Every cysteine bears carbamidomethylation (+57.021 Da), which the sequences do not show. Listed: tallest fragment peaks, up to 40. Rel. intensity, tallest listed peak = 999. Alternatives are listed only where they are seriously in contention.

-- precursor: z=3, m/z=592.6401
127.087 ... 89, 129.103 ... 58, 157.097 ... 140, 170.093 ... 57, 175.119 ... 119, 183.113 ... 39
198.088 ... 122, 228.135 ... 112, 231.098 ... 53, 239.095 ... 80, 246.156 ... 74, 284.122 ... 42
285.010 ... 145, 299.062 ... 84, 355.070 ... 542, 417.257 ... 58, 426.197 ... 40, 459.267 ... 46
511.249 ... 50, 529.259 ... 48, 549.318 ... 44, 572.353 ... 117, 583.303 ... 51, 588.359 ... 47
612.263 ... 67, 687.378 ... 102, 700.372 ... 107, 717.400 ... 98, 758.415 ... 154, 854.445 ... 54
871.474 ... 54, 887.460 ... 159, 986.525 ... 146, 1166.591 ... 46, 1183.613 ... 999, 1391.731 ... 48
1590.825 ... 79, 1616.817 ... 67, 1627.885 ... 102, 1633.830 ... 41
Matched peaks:
175.119: y1
459.267: y4
Assignment: [-17.0265]-QEYGLGGFLAVGAANLGR
Match confidence: uncertain
Precursor neutral mass: 1774.898 Da

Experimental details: The sample under study is from Enterobacter cloacae. Digestion was done with trypsin. The mass spectrometer used for acquisition was Q Exactive Plus. Processing: isotope clusters collapsed and converted to charge 1; other peaks left as measured.